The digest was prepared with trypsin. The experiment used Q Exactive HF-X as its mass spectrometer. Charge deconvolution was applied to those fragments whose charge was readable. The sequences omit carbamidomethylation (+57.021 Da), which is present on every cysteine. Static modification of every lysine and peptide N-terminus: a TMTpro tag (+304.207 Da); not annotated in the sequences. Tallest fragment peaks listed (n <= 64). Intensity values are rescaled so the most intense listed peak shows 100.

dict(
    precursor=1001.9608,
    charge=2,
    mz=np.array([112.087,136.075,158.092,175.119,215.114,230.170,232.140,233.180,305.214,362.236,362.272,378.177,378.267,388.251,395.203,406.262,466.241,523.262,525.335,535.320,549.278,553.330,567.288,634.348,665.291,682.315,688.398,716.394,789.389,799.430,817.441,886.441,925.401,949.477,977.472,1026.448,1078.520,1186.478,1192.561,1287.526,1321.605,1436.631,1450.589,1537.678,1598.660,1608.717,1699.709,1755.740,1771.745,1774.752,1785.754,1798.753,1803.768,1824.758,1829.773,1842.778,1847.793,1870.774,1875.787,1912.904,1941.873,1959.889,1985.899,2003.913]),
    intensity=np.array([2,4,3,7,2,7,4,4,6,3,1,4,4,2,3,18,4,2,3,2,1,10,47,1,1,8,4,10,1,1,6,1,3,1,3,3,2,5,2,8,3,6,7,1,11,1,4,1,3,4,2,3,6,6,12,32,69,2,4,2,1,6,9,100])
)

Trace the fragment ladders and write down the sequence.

The precursor at m/z 1001.9608 with charge 2+ has a neutral mass of 2001.907 Da.

For the y series, read from the C-terminus and start from water plus a proton (19.018):
y1 175.119: +156.101 = R
y2 232.140: +57.021 = G
y3 395.203: +163.063 = Y
y4 466.241: +71.038 = A
y5 567.288: +101.047 = T
y6 682.315: +115.027 = D
y8 925.401: +243.086 = a mass that would fit D + Q, or E + N, or G + W
y9 1026.448: +101.047 = T
y10 1186.478: +160.030 = C(+57.02)
y11 1287.526: +101.048 = T
y12 1450.589: +163.063 = Y
What remains between the final y ion and the whole peptide (MH+)? 552.33 = a mass that would fit F + T, after taking off the terminal +304.21

With a proton (1.007) as the starting point, the b ladder from the N-terminus reads:
b1 406.262: +405.255 = T with the terminal +304.21
b2 553.330: +147.068 = F
b3 716.394: +163.064 = Y
b4 817.441: +101.047 = T
b5 977.472: +160.031 = C(+57.02)
b6 1078.520: +101.048 = T
b7 1192.561: +114.041 = N
b8 1321.605: +129.044 = E
b9 1436.631: +115.026 = D
b10 1537.678: +101.047 = T
b11 1608.717: +71.039 = A
Step from the last b ion to MH+ less water: 376.19 = a gap, left open

The peptide comes out as TFYTCTNEDTAYGR, calculated mass 2001.906 Da.

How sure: secure
Annotated peaks: y5 (567.288) | b1 (406.262) | b2 (553.330) | b3 (716.394) | y11 (1287.526) | y6 (682.315) | y12 (1450.589) | y1 (175.119) | b9 (1436.631) | b4 (817.441) | whole tag (305.214) | y10 (1186.478) | y3-NH3 (378.177) | y4 (466.241) | immonium Y (136.075) | a3 (688.398) | y2 (232.140) | a1 (378.267) | b8 (1321.605) | y9 (1026.448) | y3 (395.203) | b5 (977.472) | y1-NH3 (158.092) | y8 (925.401) | a2 (525.335) | y2-NH3 (215.114) | b6 (1078.520) | b7 (1192.561) | b2-H2O (535.320) | immonium R-NH3 (112.087) | b10 (1537.678) | b11 (1608.717) | b4-H2O (799.430) | a5 (949.477) | y5-H2O (549.278) | y6-NH3 (665.291)